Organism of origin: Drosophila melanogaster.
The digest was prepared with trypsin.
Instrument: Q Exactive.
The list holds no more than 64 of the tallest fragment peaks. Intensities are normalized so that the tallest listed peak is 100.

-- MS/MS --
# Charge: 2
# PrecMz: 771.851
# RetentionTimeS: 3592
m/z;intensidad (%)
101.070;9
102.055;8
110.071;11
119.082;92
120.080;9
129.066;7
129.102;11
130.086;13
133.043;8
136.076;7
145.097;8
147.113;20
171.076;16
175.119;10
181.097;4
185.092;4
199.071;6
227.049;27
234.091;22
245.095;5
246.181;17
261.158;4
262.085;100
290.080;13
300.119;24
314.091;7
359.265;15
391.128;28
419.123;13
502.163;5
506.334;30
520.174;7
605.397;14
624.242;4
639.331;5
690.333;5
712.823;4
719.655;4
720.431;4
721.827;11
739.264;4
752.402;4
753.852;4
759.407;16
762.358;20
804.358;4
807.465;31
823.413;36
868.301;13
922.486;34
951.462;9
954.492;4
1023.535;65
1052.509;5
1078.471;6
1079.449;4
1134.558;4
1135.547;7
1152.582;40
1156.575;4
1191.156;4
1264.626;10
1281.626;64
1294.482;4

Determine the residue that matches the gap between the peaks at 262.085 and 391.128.
Here the gap is 129.043, a match for glutamate (E) with its residue mass of 129.043.

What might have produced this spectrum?
TC[+57.0215]EETDSDVFLVK (99%)

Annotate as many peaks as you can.
imm. E at 102.055 | imm. F at 120.080 | y1-H2O at 129.102 | y1-NH3 at 130.086 | imm. C(cam) at 133.043 | y1 at 147.113 | a2 at 234.091 | y2 at 246.181 | internal FL at 261.158 | b2 at 262.085 | internal C[+57.0215]E at 290.080 | y3 at 359.265 | b3 at 391.128 | internal C[+57.0215]EE at 419.123 | b4-H2O at 502.163 | y4 at 506.334 | b4 at 520.174 | y5 at 605.397 | y12-NH3++ at 712.823 | y6 at 720.431 | y7 at 807.465 | y8 at 922.486 | y9 at 1023.535 | y10-H2O at 1134.558 | y10-NH3 at 1135.547 | y10 at 1152.582 | y11 at 1281.626

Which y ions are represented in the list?
y1, y2, y3, y4, y5, y6, y7, y8, y9, y10 and y11.

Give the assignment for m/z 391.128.
m/z 391.128 = b3; the first 3 residues (TCE), charge 1+.

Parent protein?
AT05366p (bs29f09.y1, Q86BK2), residues 231 to 243 (other genes whose proteins hold it: 1).

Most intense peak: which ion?
What appears at m/z 262.085 is b2, namely the first 2 residues (TC), charge 1+.